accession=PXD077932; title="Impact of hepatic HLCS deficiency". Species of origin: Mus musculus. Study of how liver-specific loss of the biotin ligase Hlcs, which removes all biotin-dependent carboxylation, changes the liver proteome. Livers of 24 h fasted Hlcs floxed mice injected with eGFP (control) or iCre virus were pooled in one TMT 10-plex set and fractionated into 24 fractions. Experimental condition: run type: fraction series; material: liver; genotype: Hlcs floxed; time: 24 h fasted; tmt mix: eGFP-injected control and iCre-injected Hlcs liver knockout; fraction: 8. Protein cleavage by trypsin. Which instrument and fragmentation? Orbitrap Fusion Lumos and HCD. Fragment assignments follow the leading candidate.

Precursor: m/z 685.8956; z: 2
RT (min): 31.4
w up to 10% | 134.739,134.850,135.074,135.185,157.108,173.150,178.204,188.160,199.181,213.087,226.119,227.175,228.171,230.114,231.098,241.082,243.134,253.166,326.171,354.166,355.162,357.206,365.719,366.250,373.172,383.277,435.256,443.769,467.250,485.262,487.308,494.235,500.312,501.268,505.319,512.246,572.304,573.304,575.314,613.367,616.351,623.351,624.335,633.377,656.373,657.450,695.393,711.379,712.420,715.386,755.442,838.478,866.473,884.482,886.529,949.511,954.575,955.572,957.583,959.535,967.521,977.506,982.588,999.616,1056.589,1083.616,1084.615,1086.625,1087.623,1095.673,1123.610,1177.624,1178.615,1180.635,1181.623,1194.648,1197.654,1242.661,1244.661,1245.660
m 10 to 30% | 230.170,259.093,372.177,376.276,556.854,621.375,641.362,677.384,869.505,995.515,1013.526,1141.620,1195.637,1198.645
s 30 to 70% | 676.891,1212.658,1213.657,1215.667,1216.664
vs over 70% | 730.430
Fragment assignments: internal LL-CO = 199.181, internal PQ = 226.119, internal LL = 227.175, whole tag = 230.170, a2 = 231.098, b2-H2O = 241.082, internal EL = 243.134, b2 = 259.093, b3-H2O = 354.166, internal PQE = 355.162, y4-NH3²⁺ = 357.206, y4²⁺ = 365.719, b3 = 372.177, y1 = 376.276, internal LLR = 383.277, y5-NH3²⁺ = 435.256, y5²⁺ = 443.769, b4-H2O = 467.250, b4 = 485.262, y2-H2O = 487.308, y6²⁺ = 500.312, y2 = 505.319, y7²⁺ = 556.854, a5 = 613.367, y3-NH3 = 616.351, y8²⁺ = 621.375, b5-H2O = 623.351, b5-NH3 = 624.335, y3 = 633.377, b5 = 641.362, precursor-H2O²⁺ = 676.891, precursor-NH3²⁺ = 677.384, y4-H2O = 712.420, y4 = 730.430, a7 = 838.478, b7 = 866.473, y5-NH3 = 869.505, y5 = 886.529, a8 = 967.521, b8-H2O = 977.506, y6-NH3 = 982.588, b8 = 995.515, y6 = 999.616, y7-NH3 = 1095.673
Best match: EELLRPQEK[TMT6plex]
Confidence: 0.99
Modifications: a TMT 6/10/11-plex tag on K9; Chemical formula: C57[13C]4H104N15[15N]O19; Calculated monoisotopic mass: 1369.7768 Da; Explained intensity: 53%; Cleavages seen: 8 of 8